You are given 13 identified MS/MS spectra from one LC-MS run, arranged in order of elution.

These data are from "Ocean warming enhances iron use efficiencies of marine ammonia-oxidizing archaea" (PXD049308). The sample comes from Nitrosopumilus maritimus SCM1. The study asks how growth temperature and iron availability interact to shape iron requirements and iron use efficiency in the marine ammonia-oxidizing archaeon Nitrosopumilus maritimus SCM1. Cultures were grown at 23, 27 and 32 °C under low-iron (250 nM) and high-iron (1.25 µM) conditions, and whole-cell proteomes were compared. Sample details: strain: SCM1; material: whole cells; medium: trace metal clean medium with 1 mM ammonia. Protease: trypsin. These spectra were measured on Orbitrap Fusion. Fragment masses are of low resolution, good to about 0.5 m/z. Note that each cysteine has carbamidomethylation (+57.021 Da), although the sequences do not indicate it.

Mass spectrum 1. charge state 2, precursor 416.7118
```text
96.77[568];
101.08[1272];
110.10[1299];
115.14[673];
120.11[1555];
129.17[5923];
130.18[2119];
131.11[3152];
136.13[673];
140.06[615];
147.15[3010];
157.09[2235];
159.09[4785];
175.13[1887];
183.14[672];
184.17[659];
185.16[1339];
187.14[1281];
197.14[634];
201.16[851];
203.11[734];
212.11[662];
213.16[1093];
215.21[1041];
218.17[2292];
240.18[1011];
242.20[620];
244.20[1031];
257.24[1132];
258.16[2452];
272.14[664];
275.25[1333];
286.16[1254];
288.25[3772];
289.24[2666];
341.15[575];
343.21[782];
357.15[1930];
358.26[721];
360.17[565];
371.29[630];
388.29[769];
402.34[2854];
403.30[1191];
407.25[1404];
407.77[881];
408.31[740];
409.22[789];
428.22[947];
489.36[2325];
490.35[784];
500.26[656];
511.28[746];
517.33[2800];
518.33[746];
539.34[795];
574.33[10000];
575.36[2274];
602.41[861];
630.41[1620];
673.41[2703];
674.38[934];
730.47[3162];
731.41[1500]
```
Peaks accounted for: 288.25 [y2 or a3]; 517.33 [y4]; 157.09 [y1-H2O]; 175.13 [y1 or a2]; 630.41 [y5]; 185.16 [b2-H2O]; 407.77 [parent-H2O++]; 518.33 [y4 13C]; 203.11 [b2]; 500.26 [y4-NH3]
Leading candidate: SDINDLR
Confidence: highly likely
Other possibilities: none
Error: +0.5 ppm

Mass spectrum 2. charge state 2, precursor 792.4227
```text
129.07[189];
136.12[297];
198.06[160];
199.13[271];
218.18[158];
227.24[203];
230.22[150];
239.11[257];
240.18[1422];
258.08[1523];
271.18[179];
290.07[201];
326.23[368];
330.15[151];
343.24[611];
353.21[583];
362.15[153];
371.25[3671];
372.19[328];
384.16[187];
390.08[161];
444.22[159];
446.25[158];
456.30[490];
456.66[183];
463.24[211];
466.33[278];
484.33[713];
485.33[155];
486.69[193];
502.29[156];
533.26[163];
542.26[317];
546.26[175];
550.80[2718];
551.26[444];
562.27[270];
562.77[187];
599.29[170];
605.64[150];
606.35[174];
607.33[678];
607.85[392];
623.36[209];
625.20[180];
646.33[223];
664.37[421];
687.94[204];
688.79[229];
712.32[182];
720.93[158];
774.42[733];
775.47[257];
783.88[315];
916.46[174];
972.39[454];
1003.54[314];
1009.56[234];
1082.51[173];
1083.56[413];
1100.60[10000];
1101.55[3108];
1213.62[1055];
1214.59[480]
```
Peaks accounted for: 1100.60 [y9]; 371.25 [b4]; 1101.55 [y9 13C]; 550.80 [y9++]; 258.08 [b3]; 240.18 [b3-H2O]; 1213.62 [y10]; 484.33 [b5]; 343.24 [a4]; 353.21 [b4-H2O]; 456.30 [a5]; 1214.59 [y10 13C]; 1083.56 [y9-NH3]; 372.19 [y3]; 1003.54 [y8]; 466.33 [b5-H2O]; 485.33 [b5 13C]
Leading candidate: GSIIIPSNNCRPQK
Confidence: almost certain
Other possibilities: none
Error: +3.7 ppm

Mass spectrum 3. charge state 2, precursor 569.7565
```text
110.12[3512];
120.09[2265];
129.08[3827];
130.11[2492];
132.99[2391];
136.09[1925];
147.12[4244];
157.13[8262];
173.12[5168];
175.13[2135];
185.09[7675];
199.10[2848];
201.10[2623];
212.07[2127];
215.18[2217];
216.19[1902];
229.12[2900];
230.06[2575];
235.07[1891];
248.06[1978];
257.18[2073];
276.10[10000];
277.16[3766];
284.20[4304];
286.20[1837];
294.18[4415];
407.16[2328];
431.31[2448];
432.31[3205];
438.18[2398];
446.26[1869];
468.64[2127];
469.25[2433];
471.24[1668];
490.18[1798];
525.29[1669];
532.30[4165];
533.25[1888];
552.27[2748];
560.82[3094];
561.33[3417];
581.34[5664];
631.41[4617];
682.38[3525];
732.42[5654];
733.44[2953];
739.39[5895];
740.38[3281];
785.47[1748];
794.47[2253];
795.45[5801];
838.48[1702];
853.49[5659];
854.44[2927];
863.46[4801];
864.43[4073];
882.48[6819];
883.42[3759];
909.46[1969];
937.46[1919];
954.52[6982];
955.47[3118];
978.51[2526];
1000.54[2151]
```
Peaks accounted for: 276.10 [b2]; 732.42 [y6]; 863.46 [y7]; 631.41 [y5]; 284.20 [y2]; 147.12 [y1]; 532.30 [y4]; 129.08 [y1-H2O]; 110.12 [imm H]; 432.31 [y7++]; 560.82 [parent-H2O++]; 733.44 [y6 13C]; 978.51 [y8]; 431.31 [y3]; 132.99 [a1]; 407.16 [b3]; 120.09 [imm F]; 248.06 [a2]; 533.25 [y4 13C]; 490.18 [b4-H2O]
Leading candidate: CDMTVTFHK
Confidence: almost certain
Other possibilities: none
Error: +3.3 ppm

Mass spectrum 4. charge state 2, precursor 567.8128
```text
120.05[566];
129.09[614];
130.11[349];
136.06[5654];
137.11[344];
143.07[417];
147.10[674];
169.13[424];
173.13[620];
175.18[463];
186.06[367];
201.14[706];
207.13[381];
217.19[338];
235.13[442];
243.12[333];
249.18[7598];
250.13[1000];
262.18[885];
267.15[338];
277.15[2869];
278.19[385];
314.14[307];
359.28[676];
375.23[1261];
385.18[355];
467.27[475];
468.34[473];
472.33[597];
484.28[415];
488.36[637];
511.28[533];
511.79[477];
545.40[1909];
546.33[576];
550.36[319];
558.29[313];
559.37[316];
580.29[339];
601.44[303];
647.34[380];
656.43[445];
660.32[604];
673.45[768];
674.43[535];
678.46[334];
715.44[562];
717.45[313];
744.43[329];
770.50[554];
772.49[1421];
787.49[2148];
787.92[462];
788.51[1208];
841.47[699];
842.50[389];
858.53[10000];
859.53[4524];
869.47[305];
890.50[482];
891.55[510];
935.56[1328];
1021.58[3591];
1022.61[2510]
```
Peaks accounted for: 858.53 [y8]; 249.18 [a2]; 136.06 [imm Y]; 859.53 [y8 13C]; 1021.58 [y9]; 277.15 [b2]; 1022.61 [y9 13C]; 787.49 [y7]; 545.40 [y5]; 375.23 [y3]; 262.18 [y2]; 673.45 [y6]; 841.47 [y8-NH3]; 147.10 [y1]; 488.36 [y4]; 546.33 [y5 13C]; 770.50 [y7-NH3]; 511.28 [y9++]; 656.43 [y6-NH3]; 842.50 [y8-NH3 13C]; 647.34 [b6]
Leading candidate: IYANQGLLDK
Confidence: almost certain
Other possibilities: none
Error: +2.6 ppm

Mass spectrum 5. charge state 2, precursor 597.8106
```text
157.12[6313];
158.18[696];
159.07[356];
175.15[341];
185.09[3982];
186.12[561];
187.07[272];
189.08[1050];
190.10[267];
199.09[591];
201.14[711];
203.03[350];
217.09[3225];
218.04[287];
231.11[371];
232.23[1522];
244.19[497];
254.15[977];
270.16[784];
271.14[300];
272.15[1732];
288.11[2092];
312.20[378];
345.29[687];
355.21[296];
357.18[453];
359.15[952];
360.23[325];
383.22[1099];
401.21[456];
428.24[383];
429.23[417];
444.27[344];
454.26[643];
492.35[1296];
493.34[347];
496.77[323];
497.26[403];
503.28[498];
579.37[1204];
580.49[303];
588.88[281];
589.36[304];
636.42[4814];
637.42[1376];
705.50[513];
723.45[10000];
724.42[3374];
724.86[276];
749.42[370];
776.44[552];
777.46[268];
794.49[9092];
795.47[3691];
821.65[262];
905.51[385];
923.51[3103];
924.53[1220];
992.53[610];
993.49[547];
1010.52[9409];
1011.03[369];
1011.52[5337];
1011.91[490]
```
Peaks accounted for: 723.45 [y7]; 1010.52 [y10]; 794.49 [y8]; 157.12 [a2 or y1-H2O]; 636.42 [y6]; 185.09 [b2]; 795.47 [y8 13C]; 724.42 [y7 13C]; 923.51 [y9]; 272.15 [b3]; 232.23 [y2]; 637.42 [y6 13C]; 492.35 [y4]; 924.53 [y9 13C]; 579.37 [y5]; 383.22 [b4-H2O]; 254.15 [b3-H2O]; 345.29 [y3]; 454.26 [b5-H2O]; 776.44 [y8-H2O]; 705.50 [y7-H2O]; 244.19 [a3]; 401.21 [b4]; 905.51 [y9-H2O]; 493.34 [y4 13C]; 444.27 [a5]; 175.15 [y1]; 580.49 [y5 13C]; 588.88 [parent-H2O++]
Leading candidate: ALSEASGSFIGR
Confidence: almost certain
Other possibilities: none
Error: +2.2 ppm

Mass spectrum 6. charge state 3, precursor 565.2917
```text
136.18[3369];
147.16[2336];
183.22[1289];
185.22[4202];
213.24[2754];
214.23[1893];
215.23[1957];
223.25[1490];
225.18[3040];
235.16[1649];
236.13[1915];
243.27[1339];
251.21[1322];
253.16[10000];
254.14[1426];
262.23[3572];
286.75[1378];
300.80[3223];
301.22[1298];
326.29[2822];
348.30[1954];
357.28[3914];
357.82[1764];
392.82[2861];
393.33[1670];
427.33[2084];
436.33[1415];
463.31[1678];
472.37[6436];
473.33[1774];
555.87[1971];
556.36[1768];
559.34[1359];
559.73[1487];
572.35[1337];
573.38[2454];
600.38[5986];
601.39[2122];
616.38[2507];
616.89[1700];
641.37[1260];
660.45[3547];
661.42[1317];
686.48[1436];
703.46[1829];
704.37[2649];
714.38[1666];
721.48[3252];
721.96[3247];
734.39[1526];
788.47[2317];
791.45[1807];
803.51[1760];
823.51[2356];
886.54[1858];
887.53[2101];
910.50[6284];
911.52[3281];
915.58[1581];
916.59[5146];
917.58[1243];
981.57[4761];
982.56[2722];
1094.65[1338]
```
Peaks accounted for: 253.16 [b2]; 472.37 [y4]; 910.50 [y8]; 600.38 [b5]; 981.57 [y9]; 357.28 [b6++ or y3-H2O]; 262.23 [y2]; 660.45 [y6]; 136.18 [imm Y]; 911.52 [y8 13C]; 721.48 [y13++]; 300.80 [b5++]; 225.18 [a2]; 392.82 [b7++]; 982.56 [y9 13C]; 616.38 [y11++]; 573.38 [y5]; 823.51 [y7]; 147.16 [y1]; 601.39 [b5 13C]; 427.33 [b8-H2O++]; 473.33 [y4 13C]; 556.36 [y5-NH3]; 463.31 [b4]; 235.16 [b2-H2O]; 436.33 [b8++]; 559.34 [parent-H2O+++]; 1094.65 [y10]; 572.35 [a5]; 661.42 [y6 13C]
Leading candidate: DHPLHLASYSTPIDK
Confidence: almost certain
Other possibilities: none
Error: +3.6 ppm

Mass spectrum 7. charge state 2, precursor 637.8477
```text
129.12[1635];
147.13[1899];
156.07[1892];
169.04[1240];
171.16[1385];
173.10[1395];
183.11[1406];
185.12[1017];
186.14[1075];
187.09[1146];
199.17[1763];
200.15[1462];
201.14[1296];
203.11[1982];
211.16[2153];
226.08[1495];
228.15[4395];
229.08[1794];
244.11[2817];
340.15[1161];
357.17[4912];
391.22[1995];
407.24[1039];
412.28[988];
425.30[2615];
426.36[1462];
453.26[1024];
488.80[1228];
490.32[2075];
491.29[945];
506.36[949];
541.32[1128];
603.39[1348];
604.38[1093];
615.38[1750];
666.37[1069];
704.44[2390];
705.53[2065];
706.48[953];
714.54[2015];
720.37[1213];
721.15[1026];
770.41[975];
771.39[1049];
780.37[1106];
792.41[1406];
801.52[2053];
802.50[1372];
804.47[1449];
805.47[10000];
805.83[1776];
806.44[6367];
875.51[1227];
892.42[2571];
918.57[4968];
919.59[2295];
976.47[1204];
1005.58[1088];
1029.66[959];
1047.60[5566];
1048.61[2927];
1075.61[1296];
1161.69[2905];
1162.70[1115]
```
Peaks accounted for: 805.47 [y7]; 1047.60 [y9]; 918.57 [y8]; 357.17 [b3]; 228.15 [b2]; 1048.61 [y9 13C]; 1161.69 [y10]; 704.44 [y6]; 919.59 [y8 13C]; 211.16 [b2-NH3]; 490.32 [y4]; 391.22 [y3]; 147.13 [y1]; 129.12 [y1-H2O]; 603.39 [y5]; 340.15 [b3-NH3]; 1162.70 [y10 13C]; 453.26 [b4-NH3]
Leading candidate: LNEITTLVEDK
Confidence: almost certain
Other possibilities: none
Error: +3.4 ppm

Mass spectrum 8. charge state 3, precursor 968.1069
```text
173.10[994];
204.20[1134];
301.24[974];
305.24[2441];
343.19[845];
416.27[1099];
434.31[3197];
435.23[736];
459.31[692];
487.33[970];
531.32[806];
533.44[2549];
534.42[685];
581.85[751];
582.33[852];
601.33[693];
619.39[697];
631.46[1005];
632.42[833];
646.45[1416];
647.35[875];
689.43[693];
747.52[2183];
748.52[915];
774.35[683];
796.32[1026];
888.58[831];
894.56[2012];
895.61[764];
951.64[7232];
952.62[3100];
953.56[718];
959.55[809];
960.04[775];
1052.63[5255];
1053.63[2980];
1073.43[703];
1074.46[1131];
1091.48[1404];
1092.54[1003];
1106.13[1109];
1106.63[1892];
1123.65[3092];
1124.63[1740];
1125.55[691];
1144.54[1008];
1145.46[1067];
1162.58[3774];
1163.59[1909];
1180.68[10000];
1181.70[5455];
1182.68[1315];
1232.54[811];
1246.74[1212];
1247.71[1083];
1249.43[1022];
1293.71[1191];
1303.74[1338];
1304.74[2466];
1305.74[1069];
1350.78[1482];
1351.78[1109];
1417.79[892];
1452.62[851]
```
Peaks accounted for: 1180.68 [y12]; 951.64 [y9]; 1181.70 [y12 13C]; 1052.63 [y10]; 1162.58 [b11]; 434.31 [y4]; 952.62 [y9 13C]; 1123.65 [y11]; 1053.63 [y10 13C]; 533.44 [y5]; 305.24 [y3]; 747.52 [y7]; 894.56 [y8]; 1163.59 [b11 13C]; 1106.63 [y11-NH3]; 1124.63 [y11 13C]; 1350.78 [y14]; 646.45 [y6]; 1091.48 [b10]; 1293.71 [y13]; 204.20 [y2]; 1074.46 [b10-NH3]; 1351.78 [y14 13C]; 416.27 [y4-H2O]; 1145.46 [b11-NH3]; 796.32 [b16-H2O++]; 1249.43 [b12]; 1144.54 [b11-H2O]; 1092.54 [b10 13C]; 173.10 [b2]; 301.24 [b3]; 748.52 [y7 13C]; 1232.54 [b12-NH3]; 895.61 [y8 13C]; 435.23 [y4 13C]; 1073.43 [b10-H2O]; 619.39 [b6]; 601.33 [b6-H2O]; 459.31 [b5]; 534.42 [y5 13C]
Leading candidate: TAQGTCDDNQASSDTGLGATGFTLVETGK
Confidence: almost certain
Other possibilities: none
Error: +1.9 ppm

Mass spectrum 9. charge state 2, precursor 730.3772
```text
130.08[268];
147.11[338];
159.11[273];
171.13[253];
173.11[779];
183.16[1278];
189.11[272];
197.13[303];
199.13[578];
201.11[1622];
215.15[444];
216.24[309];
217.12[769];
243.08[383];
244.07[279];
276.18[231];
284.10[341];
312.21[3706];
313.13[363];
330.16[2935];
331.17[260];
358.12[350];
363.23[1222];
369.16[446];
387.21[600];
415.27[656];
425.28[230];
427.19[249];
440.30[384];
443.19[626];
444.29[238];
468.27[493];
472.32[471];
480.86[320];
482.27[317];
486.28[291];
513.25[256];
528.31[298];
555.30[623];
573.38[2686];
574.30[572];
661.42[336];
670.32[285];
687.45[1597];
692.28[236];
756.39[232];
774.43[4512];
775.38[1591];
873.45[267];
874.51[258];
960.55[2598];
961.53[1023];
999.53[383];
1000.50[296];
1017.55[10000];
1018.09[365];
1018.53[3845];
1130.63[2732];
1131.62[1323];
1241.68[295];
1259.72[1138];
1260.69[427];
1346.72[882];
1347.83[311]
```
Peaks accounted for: 1017.55 [y9]; 774.43 [y7]; 312.21 [b3-H2O]; 330.16 [b3]; 1130.63 [y10]; 573.38 [y5]; 960.55 [y8]; 201.11 [b2]; 687.45 [y6]; 775.38 [y7 13C]; 1131.62 [y10 13C]; 183.16 [b2-H2O]; 363.23 [y3]; 1259.72 [y11]; 961.53 [y8 13C]; 1346.72 [y12]; 173.11 [a2]; 415.27 [a4]; 443.19 [b4]; 555.30 [y5-H2O]; 574.30 [y5 13C]; 472.32 [a5]; 1260.69 [y11 13C]; 999.53 [y9-H2O]; 147.11 [y1]; 480.86 [y8++]; 482.27 [b5-H2O]; 1347.83 [y12 13C]; 1241.68 [y11-H2O]; 670.32 [y6-NH3]; 159.11 [imm W]; 130.08 [y1-NH3]; 444.29 [b4 13C]; 276.18 [y2]; 425.28 [b4-H2O]
Leading candidate: LSELGWSNPLSEK
Confidence: almost certain
Other possibilities: none
Error: +3.0 ppm

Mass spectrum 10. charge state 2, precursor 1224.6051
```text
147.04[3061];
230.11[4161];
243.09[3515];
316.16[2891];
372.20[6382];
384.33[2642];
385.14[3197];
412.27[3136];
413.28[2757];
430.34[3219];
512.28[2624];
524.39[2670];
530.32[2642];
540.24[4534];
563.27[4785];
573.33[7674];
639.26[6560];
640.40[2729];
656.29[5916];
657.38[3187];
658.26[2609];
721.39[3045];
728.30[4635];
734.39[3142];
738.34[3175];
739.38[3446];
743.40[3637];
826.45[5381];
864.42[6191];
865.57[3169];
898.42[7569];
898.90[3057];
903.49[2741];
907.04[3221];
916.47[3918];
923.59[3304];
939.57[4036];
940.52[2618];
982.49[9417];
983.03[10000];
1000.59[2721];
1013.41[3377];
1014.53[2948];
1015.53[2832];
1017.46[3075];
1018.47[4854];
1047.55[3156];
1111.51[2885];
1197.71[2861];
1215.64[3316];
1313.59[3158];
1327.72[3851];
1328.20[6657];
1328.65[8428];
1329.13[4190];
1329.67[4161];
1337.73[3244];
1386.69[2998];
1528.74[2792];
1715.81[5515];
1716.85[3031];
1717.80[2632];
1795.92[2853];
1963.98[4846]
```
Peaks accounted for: 982.49 [y17++]; 898.42 [y15++]; 639.26 [y5]; 372.20 [b3]; 864.42 [y7]; 1963.98 [y17]; 243.09 [b2]; 1215.64 [parent-H2O++]; 1337.73 [y11]; 865.57 [y7 13C]; 1111.51 [b10]; 1795.92 [y15]; 640.40 [y5 13C]
Leading candidate: ELEIPAPFVDETKDPQSYVDR
Confidence: highly likely
Other possibilities: none
Error: +4.1 ppm

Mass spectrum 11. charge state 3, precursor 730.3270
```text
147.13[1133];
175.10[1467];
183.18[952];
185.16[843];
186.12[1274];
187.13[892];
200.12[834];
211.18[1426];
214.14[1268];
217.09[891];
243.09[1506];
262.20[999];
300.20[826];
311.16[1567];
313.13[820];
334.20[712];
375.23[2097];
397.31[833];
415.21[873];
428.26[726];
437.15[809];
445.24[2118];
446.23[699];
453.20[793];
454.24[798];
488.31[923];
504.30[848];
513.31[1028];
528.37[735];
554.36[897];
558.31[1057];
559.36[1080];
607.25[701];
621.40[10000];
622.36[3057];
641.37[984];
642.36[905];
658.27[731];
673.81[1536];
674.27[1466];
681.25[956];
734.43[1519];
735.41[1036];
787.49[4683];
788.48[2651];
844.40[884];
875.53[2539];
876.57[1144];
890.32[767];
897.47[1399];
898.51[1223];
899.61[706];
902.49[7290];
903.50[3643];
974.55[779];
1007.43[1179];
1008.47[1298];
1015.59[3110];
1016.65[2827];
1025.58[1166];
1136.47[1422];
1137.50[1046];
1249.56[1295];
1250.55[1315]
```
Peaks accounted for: 621.40 [y5]; 622.36 [y5 13C]; 311.16 [y5++]; 734.43 [y6]; 175.10 [y1]; 897.47 [y7]; 1025.58 [y8]; 513.31 [y8++]; 217.09 [b2]; 454.24 [b7++]; 453.20 [y3]; 890.32 [b7-NH3]; 607.25 [b5]
Leading candidate: TDEFNNWEQQYLPAYDR
Confidence: almost certain
Other possibilities: none
Error: +4.3 ppm

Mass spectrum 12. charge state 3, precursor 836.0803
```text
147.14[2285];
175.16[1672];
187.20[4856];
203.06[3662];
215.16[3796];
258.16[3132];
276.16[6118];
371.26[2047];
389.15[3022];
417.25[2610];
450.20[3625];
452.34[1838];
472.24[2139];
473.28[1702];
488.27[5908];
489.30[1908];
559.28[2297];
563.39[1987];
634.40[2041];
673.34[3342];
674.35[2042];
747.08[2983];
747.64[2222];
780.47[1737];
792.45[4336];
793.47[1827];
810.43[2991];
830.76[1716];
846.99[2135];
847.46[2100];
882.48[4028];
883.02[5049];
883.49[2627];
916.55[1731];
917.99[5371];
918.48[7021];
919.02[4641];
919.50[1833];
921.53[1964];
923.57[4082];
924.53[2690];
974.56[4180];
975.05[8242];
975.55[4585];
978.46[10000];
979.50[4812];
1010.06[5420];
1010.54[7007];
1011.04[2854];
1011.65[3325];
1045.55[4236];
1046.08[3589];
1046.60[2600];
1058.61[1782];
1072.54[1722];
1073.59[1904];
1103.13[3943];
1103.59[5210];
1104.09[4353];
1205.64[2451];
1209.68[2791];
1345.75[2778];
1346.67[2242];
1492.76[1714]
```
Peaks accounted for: 488.27 [y4 or b5]; 1010.06 [y18++ or b19++]; 917.99 [y16++]; 1045.55 [y9]; 974.56 [y17++]; 882.48 [y15++]; 1103.13 [y20++]; 203.06 [b2]; 673.34 [y11++]; 747.08 [y12++]; 1345.75 [y11]; 417.25 [b4]; 559.28 [b6]; 147.14 [y1]; 1346.67 [y11 13C]; 846.99 [y14++]; 916.55 [y8]; 1492.76 [y12]; 175.16 [a2]
Leading candidate: SDVDAALAASIFHYENQSVNQVK
Confidence: almost certain
Other possibilities: none
Error: +2.2 ppm

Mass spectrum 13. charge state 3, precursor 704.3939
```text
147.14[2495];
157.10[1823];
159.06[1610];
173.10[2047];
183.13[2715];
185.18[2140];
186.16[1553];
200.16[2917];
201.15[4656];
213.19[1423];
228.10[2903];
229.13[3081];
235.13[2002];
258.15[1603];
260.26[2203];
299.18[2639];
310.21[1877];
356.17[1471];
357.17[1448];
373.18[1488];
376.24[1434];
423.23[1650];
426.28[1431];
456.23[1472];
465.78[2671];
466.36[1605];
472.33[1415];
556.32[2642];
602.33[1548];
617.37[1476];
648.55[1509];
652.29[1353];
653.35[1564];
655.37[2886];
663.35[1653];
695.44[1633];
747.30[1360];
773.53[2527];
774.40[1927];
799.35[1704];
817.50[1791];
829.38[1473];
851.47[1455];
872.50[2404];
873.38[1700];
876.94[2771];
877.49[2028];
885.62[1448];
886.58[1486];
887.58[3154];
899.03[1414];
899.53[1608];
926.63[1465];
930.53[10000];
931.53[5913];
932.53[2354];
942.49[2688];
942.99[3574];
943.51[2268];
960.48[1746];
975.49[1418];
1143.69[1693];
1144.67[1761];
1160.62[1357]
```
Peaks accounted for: 930.53 [y8]; 931.53 [y8 13C]; 942.99 [y18++]; 200.16 [a2]; 228.10 [b2]; 465.78 [y8++]; 556.32 [b6]; 299.18 [b3]; 147.14 [y1]; 1143.69 [y10]; 258.15 [y2-H2O]; 617.37 [y5]; 851.47 [b9-H2O]
Leading candidate: NLALSGIISVNVPSEEIVEK
Confidence: highly likely
Other possibilities: none
Error: +3.7 ppm